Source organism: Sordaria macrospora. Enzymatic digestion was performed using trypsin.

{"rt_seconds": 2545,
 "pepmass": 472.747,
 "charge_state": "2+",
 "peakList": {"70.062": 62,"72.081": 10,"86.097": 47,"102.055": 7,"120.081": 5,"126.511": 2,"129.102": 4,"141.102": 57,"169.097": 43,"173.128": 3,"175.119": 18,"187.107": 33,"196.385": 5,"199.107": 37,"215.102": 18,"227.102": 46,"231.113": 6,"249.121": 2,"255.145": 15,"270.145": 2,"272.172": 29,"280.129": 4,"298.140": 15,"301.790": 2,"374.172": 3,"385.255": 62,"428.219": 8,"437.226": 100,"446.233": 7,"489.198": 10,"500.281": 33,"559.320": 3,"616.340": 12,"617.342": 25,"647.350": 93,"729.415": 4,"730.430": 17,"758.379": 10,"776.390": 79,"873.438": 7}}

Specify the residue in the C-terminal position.
Arginine, written R.

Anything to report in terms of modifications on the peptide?
No modification to report.

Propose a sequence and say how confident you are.
APEFDLPR - confident, 99%

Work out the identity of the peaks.
y1 175.12; y2 272.17; y3 385.26; y4 500.28; y5 647.35; y6 776.39; y7 873.44; y7^2 437.23; b2 169.10; b3 298.14; y2-NH3 255.15; y6-H2O 758.38; y7-H2O^2 428.22; b3-H2O 280.13; a2 141.10; a3 270.15; PE-CO internal 199.11; PE internal 227.10; PEF internal 374.17; PEFD internal 489.20; immonium L/I 86.10; immonium E 102.06; immonium F 120.08

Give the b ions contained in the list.
b2 and b3.

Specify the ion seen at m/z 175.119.
You are looking at y1 at m/z 175.119, which corresponds to the last residue (R), charge 1+.

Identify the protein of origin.
Protein kinase domain-containing protein (SMACR_04121, A0A8S8ZJT8), residues 472 to 479.

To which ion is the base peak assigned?
m/z 437.226 = y7^2; the last 7 residues (PEFDLPR), charge 2+.